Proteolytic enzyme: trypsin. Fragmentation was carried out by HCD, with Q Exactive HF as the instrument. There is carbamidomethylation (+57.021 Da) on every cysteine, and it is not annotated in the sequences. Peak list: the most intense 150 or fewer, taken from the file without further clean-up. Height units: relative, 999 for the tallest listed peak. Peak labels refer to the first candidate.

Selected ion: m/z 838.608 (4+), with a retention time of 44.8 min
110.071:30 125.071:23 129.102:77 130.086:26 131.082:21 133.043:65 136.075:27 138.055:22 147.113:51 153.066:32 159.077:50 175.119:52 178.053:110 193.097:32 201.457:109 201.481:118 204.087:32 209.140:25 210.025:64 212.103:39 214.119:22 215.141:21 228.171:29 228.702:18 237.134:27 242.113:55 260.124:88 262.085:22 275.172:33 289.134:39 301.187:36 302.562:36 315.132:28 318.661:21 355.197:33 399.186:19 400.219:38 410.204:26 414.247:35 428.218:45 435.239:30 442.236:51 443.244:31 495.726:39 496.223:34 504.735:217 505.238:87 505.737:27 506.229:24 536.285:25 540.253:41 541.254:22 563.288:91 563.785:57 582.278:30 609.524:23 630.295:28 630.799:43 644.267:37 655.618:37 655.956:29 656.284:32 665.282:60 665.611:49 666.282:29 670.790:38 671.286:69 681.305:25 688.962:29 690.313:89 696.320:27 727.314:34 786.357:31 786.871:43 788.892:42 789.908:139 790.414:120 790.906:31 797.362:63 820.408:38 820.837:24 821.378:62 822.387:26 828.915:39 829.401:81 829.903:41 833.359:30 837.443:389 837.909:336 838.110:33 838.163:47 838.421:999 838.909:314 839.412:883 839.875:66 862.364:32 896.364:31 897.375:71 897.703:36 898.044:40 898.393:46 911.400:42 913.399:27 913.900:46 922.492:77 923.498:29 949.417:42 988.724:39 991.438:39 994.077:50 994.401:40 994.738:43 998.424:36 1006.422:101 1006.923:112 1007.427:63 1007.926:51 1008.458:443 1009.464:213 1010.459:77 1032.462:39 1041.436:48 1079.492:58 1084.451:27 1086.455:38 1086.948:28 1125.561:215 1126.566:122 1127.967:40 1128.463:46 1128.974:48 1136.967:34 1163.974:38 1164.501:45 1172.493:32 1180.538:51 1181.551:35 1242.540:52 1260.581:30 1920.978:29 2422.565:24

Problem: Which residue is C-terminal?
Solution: Lysine [K].

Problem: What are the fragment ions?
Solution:
- 147.113: y1
- 435.239: y3
- 536.285: y4
- 696.320: y5
- 797.362: y6
- 399.186: y6^2+
- 911.400: y7
- 1008.458: y8
- 504.735: y8^2+
- 1079.492: y9
- 540.253: y9^2+
- 1180.538: y10
- 670.790: y11^2+
- 820.837: y14^2+
- 897.375: y22^3+
- 159.077: b2
- 260.124: b3
- 671.286: b11^2+
- 913.399: b15^2+
- 1006.422: b17^2+
- 1086.455: b18^2+
- 1136.967: b19^2+
- 1172.493: b20^2+
- 129.102: y1-H2O
- 130.086: y1-NH3
- 991.438: y8-NH3
- 495.726: y8-H2O^2+
- 242.113: b3-H2O
- 355.197: b4-H2O
- 644.267: b6-H2O
- 1127.967: b19-H2O^2+
- 1163.974: b20-NH3^2+
- 131.082: a2
- 110.071: Imm-H
- 133.043: Imm-C(cam)
- 496.223: y8-H2O^2+ M+1
- 505.238: y8^2+ M+1
- 505.737: y8^2+ M+2
- 897.703: y22^3+ M+1
- 898.044: y22^3+ M+2
- 913.900: b15^2+ M+1
- 1006.923: b17^2+ M+1
- 1007.427: b17^2+ M+2
- 1007.926: b17^2+ M+3
- 1009.464: y8 M+1
- 1010.459: y8 M+2
- 1086.948: b18^2+ M+1
- 1128.463: b19-H2O^2+ M+1
- 1128.974: b19-H2O^2+ M+2
- 1181.551: y10 M+1

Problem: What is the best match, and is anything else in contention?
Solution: TGTICEPHCREPCLNADCTAPNTCTCKK
Confidence: confident